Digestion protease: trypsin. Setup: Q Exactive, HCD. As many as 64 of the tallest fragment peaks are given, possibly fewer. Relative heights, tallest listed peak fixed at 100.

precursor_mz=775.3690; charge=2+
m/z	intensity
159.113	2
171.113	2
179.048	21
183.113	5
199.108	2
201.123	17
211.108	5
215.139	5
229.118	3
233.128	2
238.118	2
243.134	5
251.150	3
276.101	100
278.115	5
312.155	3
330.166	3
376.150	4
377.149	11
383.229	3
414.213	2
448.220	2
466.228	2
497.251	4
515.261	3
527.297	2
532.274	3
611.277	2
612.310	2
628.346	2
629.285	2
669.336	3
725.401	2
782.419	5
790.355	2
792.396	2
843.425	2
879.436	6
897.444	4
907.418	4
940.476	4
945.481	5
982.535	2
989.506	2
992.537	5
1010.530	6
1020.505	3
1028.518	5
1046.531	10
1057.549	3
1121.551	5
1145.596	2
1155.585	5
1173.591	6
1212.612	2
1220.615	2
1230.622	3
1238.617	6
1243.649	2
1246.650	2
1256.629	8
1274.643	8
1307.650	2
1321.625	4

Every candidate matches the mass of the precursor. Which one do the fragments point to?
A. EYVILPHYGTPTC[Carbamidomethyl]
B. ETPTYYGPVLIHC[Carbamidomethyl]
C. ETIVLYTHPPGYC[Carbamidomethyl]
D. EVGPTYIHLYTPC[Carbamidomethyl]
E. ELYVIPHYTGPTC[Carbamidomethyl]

Final answer: D, EVGPTYIHLYTPC[Carbamidomethyl]. For the b and y ions, the match counts are 3 for A, 2 for B, 1 for C, 10 for D and 4 for E.

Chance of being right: 99%
Assignments: y1 +C[Carbamidomethyl] at 179.048, y2 +P at 276.101, y3 +T at 377.149, y6 +HLY at 790.355, y11 at 1321.625, b2 +EV at 229.118, b8 at 897.444, b9 +L at 1010.530, b10 +Y at 1173.591, b11 +T at 1274.643, b2-H2O at 211.108, b5-H2O at 466.228, b8-H2O at 879.436, b10-H2O at 1155.585, b11-H2O at 1256.629, a2 at 201.123, a9 at 982.535, a10 at 1145.596, a11 at 1246.650, int PT-CO at 171.113, int PT at 199.108, int IH at 251.150, int YIH at 414.213, int TYIH at 515.261, int YIHL at 527.297, int PTYIH at 612.310, int PTYIHL at 725.401